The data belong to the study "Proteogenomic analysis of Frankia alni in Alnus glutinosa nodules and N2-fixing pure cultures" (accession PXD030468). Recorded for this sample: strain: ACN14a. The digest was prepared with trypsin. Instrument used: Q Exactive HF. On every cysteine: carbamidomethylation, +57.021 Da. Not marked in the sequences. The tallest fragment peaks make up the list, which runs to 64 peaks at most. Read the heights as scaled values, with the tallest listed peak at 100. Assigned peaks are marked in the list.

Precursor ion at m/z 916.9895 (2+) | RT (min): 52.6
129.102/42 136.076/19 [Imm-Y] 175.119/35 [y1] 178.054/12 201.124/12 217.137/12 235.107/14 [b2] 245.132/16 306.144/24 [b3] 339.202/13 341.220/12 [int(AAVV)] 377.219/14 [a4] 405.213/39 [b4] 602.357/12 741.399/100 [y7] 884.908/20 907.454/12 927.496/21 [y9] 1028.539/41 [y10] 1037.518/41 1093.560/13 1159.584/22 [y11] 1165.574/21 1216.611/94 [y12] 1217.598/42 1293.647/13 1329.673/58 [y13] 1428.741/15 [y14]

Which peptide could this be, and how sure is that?
YAAVVLGMTSVPGQAVNR
Probability correct: 0.99

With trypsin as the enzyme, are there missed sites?
Count: 0.

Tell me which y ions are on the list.
y1, y7, y9, y10, y11, y12, y13 and y14.